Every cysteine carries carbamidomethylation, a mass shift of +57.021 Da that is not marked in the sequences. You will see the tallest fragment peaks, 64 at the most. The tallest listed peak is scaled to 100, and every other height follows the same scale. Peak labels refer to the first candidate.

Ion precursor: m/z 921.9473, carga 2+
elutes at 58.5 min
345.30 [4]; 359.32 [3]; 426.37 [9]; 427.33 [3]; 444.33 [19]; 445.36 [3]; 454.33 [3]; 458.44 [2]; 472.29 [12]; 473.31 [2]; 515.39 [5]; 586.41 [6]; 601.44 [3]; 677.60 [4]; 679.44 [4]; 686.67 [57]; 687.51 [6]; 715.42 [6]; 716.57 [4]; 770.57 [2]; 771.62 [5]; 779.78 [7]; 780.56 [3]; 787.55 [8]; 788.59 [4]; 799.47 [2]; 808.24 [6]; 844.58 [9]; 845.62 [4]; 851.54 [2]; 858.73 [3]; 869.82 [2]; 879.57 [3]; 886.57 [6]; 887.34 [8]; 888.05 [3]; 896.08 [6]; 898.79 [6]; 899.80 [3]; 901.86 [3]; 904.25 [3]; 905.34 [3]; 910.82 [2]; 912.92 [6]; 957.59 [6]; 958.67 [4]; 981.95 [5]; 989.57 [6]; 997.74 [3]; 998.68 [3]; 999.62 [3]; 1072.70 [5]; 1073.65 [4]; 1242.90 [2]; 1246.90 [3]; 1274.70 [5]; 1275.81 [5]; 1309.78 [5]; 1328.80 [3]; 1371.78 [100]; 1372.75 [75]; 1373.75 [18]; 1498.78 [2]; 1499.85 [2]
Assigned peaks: y3+ +VAR 345.30, y4+ +I 458.44, y5+ +G 515.39, y6+ +A 586.41, y7+ +E 715.42, y8+ +E 844.58, y9+ +I 957.59, y10+ +D 1072.70, y12+ +SD 1274.70, y13+ +P 1371.78, y13++ 686.67, b4+ 472.29, b8+ 886.57, b9+ +I 999.62, b12+ +EEA 1328.80, b14+ +GI 1498.78, b4-H2O+ 454.33, a4+ 444.33, b4+ M+1 473.31, y8+ M+1 845.62, y9+ M+1 958.67, y10+ M+1 1073.65, y12+ M+1 1275.81, y13+ M+1 1372.75, b14+ M+1 1499.85
ID: IDGWPSDDIEEAGIVAR
Estimated probability: 99%
Molecular formula: C80H123N21O29 | Share of listed intensity explained: 67% | From protein: Cochlin (Coch, Q62507) | Order taken from the database: I1-W4, S6-D7, V15-R17

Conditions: The sample was obtained from Mus musculus. Cochlear proteomes of adult mice with normal hearing and with noise-induced hearing loss (after 130 dB SPL white noise) were compared, with neonatal mice as a third group. The aim was to find proteins and pathways linked to hearing loss and regeneration. Recorded for this sample: strain: BALB/c; material: cochlea. Cleaved with trypsin. Acquisition details: instrument LTQ Orbitrap Velos, fragmentation CID. Expect fragment mass errors of up to 0.5 m/z.